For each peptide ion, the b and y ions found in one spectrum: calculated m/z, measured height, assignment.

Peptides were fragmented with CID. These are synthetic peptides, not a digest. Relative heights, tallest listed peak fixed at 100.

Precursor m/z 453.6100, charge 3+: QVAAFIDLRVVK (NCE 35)
147.113 <2> <y1+>
228.134 <2> <b2+>
307.721 <100> <y5++>
365.235 <6> <y6++>
421.777 <20> <y7++>
495.311 <96> <y8++>
501.351 <2> <y4+>
530.829 <24> <y9++>
566.348 <43> <y10++>
606.859 <6> <b11++>
615.882 <2> <y11++>
729.462 <4> <y6+>
745.388 <2> <b7+>

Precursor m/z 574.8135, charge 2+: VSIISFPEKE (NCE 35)
187.108 <4> <b2+>
276.155 <10> <y2+>
300.192 <13> <b3+>
368.679 <2> <y6++>
405.198 <4> <y3+>
413.276 <17> <b4+>
425.221 <2> <y7++>
481.763 <11> <y8++>
500.308 <13> <b5+>
501.287 <12> <b9++>
502.251 <60> <y4+>
525.279 <15> <y9++>
647.376 <16> <b6+>
649.319 <45> <y5+>
736.351 <100> <y6+>
744.429 <4> <b7+>
849.435 <51> <y7+>
873.472 <7> <b8+>
962.519 <27> <y8+>
1001.567 <11> <b9+>
1049.551 <8> <y9+>

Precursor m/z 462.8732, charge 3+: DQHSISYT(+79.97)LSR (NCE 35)
175.119 <10> <y1+>
234.596 <3> <b4++>
244.093 <10> <b2+>
262.151 <100> <y2+>
278.628 <6> <y4++>
291.138 <5> <b5++>
334.654 <10> <b6++>
360.160 <69> <y5++>
375.235 <46> <y3+>
381.152 <10> <b3+>
403.676 <74> <y6++>
416.185 <35> <b7++>
468.184 <3> <b4+>
503.734 <4> <y8++>
556.249 <29> <y4+>
563.234 <41> <b9++>
572.263 <10> <y9++>
581.268 <39> <b5+>
606.750 <3> <b10++>
636.293 <4> <y10++>
668.300 <26> <b6+>
719.312 <16> <y5+>
806.344 <15> <y6+>
831.363 <6> <b7+>
1012.377 <2> <b8+>

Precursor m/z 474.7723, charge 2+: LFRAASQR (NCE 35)
175.119 <62> <y1+>
244.653 <2> <b4++>
261.160 <1> <b2+>
266.646 <2> <y5++>
280.171 <2> <b5++>
303.178 <9> <y2+>
323.687 <9> <b6++>
387.716 <2> <b7++>
390.210 <12> <y3+>
417.261 <21> <b3+>
418.230 <7> <y7++>
461.247 <18> <y4+>
488.298 <33> <b4+>
532.284 <36> <y5+>
559.335 <100> <b5+>
646.367 <52> <b6+>
774.426 <84> <b7+>

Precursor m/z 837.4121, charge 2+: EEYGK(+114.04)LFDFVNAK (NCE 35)
259.092 <1> <b2+>
332.193 <22> <y3+>
347.182 <1> <y6++>
420.716 <1> <y7++>
422.156 <3> <b3+>
431.261 <10> <y4+>
477.258 <2> <y8++>
479.177 <4> <b4+>
548.751 <2> <b8++>
578.330 <55> <y5+>
598.327 <11> <y9++>
622.285 <2> <b9++>
626.838 <16> <y10++>
671.819 <6> <b10++>
693.357 <48> <y6+>
708.370 <81> <y11++>
721.315 <17> <b5+>
728.841 <8> <b11++>
764.359 <15> <b12++>
772.891 <28> <y12++>
840.425 <8> <y7+>
953.509 <100> <y8+>
981.468 <12> <b7+>
1096.495 <16> <b8+>
1195.647 <7> <y9+>
1243.563 <8> <b9+>
1252.668 <17> <y10+>
1342.631 <11> <b10+>
1415.732 <5> <y11+>
1456.674 <4> <b11+>
1527.711 <7> <b12+>

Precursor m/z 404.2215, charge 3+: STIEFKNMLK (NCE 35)
147.113 <5> <y1+>
189.087 <15> <b2+>
260.197 <2> <y2+>
317.191 <2> <y5++>
353.692 <5> <b6++>
391.237 <41> <y3+>
431.214 <3> <b4+>
455.247 <12> <y7++>
476.234 <2> <b8++>
505.280 <11> <y4+>
511.789 <100> <y8++>
532.776 <9> <b9++>
562.313 <11> <y9++>
578.282 <17> <b5+>

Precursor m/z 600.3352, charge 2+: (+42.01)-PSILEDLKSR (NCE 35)
175.119 <11> <y1+>
227.103 <14> <b2+>
262.151 <13> <y2+>
309.682 <1> <y5++>
340.187 <42> <b3+>
374.203 <3> <y6++>
390.246 <11> <y3+>
430.745 <11> <y7++>
453.271 <27> <b4+>
469.763 <9> <b8++>
487.287 <41> <y8++>
503.330 <34> <y4+>
513.279 <8> <b9++>
530.803 <6> <y9++>
582.313 <100> <b5+>
618.357 <36> <y5+>
697.340 <9> <b6+>
747.400 <77> <y6+>
810.424 <2> <b7+>
860.484 <83> <y7+>
938.519 <1> <b8+>
973.568 <6> <y8+>
1025.551 <5> <b9+>
1060.600 <14> <y9+>